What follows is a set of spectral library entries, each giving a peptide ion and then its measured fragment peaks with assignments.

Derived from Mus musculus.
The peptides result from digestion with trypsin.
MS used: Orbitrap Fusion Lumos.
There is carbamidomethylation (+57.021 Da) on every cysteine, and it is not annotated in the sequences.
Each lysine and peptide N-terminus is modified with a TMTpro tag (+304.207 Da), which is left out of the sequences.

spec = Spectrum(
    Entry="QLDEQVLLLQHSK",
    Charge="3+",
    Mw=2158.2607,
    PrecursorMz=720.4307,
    peak_list=[(101.072, 123, "Imm-Q"), (110.072, 493, "Imm-H"), (120.082, 89), (136.076, 101), (229.122, 67, "int. LD"), (230.172, 193), (232.141, 72), (240.099, 107), (245.079, 114, "int. DE"), (292.985, 63), (295.197, 68), (305.217, 148, "tag ion"), (329.202, 95, "y3-H2O++"), (338.208, 141, "y3++"), (393.237, 105, "y4-H2O++"), (393.729, 91, "y4-NH3++"), (395.719, 185), (433.278, 290, "b1"), (451.324, 369, "y1"), (459.750, 124), (509.281, 204), (538.356, 735, "y2"), (546.360, 230, "b2"), (661.389, 509, "b3"), (675.413, 564, "y3"), (676.399, 96), (733.346, 142), (785.470, 147, "y4-H2O"), (786.456, 166, "y4-NH3"), (789.431, 82), (790.429, 468, "b4"), (803.468, 103, "y4"), (890.492, 132, "a5"), (916.564, 168, "y5"), (917.541, 88), (918.488, 999, "b5"), (1017.562, 546, "b6"), (1029.646, 139, "y6"), (1130.646, 266, "b7"), (1284.567, 108)]
)
ID confidence: 0.99

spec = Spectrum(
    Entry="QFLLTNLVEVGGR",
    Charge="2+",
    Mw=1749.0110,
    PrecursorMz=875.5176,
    peak_list=[(110.072, 180), (120.081, 152, "Imm-F"), (136.076, 190), (158.093, 112, "y1-NH3"), (159.092, 64), (175.120, 261, "y1"), (230.171, 264), (272.136, 71, "y3-NH3"), (289.163, 85, "y3"), (305.216, 198, "tag ion"), (323.226, 87), (388.232, 221, "y4"), (405.280, 103, "a1"), (418.299, 58), (433.276, 296, "b1"), (451.323, 174), (517.274, 78, "y5"), (552.351, 78, "a2"), (580.344, 237, "b2"), (616.345, 91, "y6"), (693.429, 249, "b3"), (729.432, 64, "y7"), (806.513, 111, "b4"), (843.473, 70, "y8"), (944.519, 112, "y9"), (945.521, 138), (1021.607, 75, "b6"), (1022.611, 88, "b6 iso1"), (1057.601, 102, "y10"), (1058.607, 162), (1170.682, 68, "y11"), (1171.693, 140), (1317.767, 78, "y12"), (1318.759, 271), (1521.861, 126), (1577.886, 156), (1589.888, 329), (1593.960, 70), (1594.907, 634), (1595.905, 999)]
)
ID confidence: 0.99